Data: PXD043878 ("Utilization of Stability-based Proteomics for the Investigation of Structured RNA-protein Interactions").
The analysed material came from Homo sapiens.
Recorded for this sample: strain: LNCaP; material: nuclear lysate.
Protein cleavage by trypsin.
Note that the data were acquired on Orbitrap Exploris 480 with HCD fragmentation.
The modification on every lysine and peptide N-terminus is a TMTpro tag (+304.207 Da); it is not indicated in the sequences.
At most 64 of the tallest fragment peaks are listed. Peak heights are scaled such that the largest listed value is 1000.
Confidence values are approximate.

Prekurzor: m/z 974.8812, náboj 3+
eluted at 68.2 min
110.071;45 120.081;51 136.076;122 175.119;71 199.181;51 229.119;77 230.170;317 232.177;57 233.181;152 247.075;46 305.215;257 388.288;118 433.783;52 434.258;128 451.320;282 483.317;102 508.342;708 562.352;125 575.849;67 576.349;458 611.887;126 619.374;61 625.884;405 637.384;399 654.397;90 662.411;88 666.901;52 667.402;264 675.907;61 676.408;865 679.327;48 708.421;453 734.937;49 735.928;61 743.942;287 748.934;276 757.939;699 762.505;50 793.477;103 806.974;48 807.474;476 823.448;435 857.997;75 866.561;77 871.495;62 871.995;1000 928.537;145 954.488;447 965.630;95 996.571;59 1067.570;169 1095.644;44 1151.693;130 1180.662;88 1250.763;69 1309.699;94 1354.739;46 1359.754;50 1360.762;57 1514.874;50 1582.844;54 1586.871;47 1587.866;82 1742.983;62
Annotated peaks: 451.32 is y1 +K; 508.34 is y2 +G; 637.38 is y3 +E; 708.42 is y4 +A; 823.45 is y5 +D; 954.49 is y6 +M; 1067.57 is y7 +L; 1180.66 is y8 +L; 1309.70 is y9 +E; 434.26 is b1 +E; 866.56 is b2 +K; 433.78 is b2++; 965.63 is b3 +V; 483.32 is b3++; 1151.69 is b5 +GE; 576.35 is b5++; 1250.76 is b6 +V; 625.88 is b6++; 676.41 is b7++ +T; 1514.87 is b8 +Y; 757.94 is b8++; 807.47 is b9++ +V; 1742.98 is b10 +E; 872.00 is b10++; 928.54 is b11++ +L; 619.37 is y3-H2O; 667.40 is b7-H2O++; 748.93 is b8-H2O++; 229.12 is internal-EV; 247.08 is internal-MD; 136.08 is immonium Y; 305.22 is tag ion
Putative peptide: EKVGEVTYVELLMDAEGK (confidence 99%)
Molecular formula: C112[13C]21H219N23[15N]6O40S | Theoretical neutral mass: 2921.6241 Da | Backbone bonds with an ion: 16 of 17 | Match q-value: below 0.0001 | Organism: Homo sapiens